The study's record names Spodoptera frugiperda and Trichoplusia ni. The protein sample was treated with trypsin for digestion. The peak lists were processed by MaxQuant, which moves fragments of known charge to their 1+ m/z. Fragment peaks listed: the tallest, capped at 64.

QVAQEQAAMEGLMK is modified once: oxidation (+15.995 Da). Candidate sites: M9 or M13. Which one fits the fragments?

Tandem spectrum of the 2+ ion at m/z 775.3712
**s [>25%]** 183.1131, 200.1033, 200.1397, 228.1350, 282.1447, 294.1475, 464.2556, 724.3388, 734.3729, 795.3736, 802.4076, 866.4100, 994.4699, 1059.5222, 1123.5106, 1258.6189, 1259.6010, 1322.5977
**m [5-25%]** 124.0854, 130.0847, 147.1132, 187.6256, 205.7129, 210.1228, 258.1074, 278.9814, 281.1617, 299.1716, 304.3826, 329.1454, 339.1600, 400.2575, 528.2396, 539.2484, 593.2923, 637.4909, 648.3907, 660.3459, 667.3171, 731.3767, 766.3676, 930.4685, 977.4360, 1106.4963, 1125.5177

The peptide is QVAQEQAAMEGLM[Oxidation]K, with the modification on M13. It is M13, and not M9, that fits y2 at 294.1475, y4 at 464.2556 and y5 at 593.2923.

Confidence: secure
Annotation:
ion	m/z
a2	200.1397
y7	795.3736
int. AQ	200.1033
y12	1322.5977
b2	228.1350
y4	464.2556
y2	294.1475
y8	866.4100
b3-NH3	282.1447
y10	1123.5106
y9	994.4699
y8-CH4SO	802.4076
y6	724.3388
b3-H2O	281.1617
b3	299.1716
y7-CH4SO	731.3767
y4-CH4SO	400.2575
precursor-H2O++	766.3676
int. QE	258.1074
b5-NH3	539.2484
int. AQE	329.1454
y5	593.2923
y9-NH3	977.4360
y9-CH4SO	930.4685
y10-NH3	1106.4963
b2-H2O	210.1228
y1	147.1132
y1-NH3	130.0847